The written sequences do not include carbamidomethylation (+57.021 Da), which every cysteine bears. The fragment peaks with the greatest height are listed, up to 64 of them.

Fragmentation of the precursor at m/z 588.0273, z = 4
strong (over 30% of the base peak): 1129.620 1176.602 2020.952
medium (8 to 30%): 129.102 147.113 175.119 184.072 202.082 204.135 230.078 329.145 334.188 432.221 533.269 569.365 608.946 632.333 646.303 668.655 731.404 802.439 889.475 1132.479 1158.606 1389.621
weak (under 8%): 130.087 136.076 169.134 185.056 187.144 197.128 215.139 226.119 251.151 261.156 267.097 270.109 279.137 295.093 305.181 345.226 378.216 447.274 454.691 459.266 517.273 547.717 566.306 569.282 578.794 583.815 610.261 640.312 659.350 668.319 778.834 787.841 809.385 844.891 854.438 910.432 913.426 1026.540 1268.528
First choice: NDVPVHLSCGDEHSAVVTGNNK
Estimated confidence: confident, 99%
Next best: -
Molecular formula: C96H153N31O36S
Calculated mass: 2348.0815 Da
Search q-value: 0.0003
Protein: X-linked retinitis pigmentosa GTPase regulator (RPGR, Q92834)
Neutral mass: 2348.080 Da
Marked peaks:
* 2020.952 = y19
* 230.078 = b2
* 533.269 = y5
* 129.102 = y1-H2O
* 608.946 = y17+++
* 632.333 = y6
* 329.145 = b3
* 889.475 = y9
* 334.188 = internal PVH
* 432.221 = y4
* 802.439 = y8
* 202.082 = a2
* 731.404 = y7
* 147.113 = y1
* 261.156 = y2
* 1026.540 = y10
* 787.841 = y15++
* 130.087 = y1-NH3
* 778.834 = y15-H2O++
* 569.282 = y11-H2O++
* 447.274 = internal PVHL

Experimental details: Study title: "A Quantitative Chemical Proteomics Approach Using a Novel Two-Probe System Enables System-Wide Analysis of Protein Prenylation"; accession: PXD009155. Species in the dataset: Homo sapiens and Mus musculus. The peptides come from proteins digested with trypsin. What were the spectra measured on? Q Exactive.